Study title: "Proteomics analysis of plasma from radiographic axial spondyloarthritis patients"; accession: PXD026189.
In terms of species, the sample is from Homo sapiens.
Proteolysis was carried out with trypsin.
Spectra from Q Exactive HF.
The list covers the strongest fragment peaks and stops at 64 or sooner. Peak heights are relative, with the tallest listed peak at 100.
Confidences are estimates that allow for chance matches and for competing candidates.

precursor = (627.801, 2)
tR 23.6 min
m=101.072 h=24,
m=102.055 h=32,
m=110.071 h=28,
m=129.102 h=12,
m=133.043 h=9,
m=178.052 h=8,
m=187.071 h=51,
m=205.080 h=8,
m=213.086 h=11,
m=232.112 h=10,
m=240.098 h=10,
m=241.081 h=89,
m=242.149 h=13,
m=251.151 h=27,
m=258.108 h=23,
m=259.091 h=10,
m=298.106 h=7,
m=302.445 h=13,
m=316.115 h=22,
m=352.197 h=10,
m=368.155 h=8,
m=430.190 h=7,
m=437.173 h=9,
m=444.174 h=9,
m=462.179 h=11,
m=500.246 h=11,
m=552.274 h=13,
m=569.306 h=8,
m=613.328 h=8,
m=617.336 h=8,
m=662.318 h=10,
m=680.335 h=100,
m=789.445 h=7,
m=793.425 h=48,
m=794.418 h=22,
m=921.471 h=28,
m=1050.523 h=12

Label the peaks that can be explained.
205.080 → y2 +EG
462.179 → y4 +QE
251.151 → b2 +LH
352.197 → b3 +T
552.274 → b5 +EA
680.335 → b6 +Q
793.425 → b7 +I
921.471 → b8 +Q
1050.523 → b9 +E
187.071 → y2-H2O
316.115 → y3-H2O
444.174 → y4-H2O
662.318 → b6-H2O
240.098 → internal QE-H2O
241.081 → internal EE-H2O
242.149 → internal QI
258.108 → internal QE
259.091 → internal EE
368.155 → internal HTE
430.190 → internal TEAQ
101.072 → Q immonium
102.055 → E immonium
110.071 → H immonium

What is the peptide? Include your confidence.
LHTEAQIQEEG
Confidence: 99%

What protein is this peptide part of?
Alpha-2-macroglobulin (A2M, P01023), residues 320 to 330.

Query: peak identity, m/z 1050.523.
The ion b9 accounts for m/z 1050.523: the first 9 residues (LHTEAQIQE), charge 1+.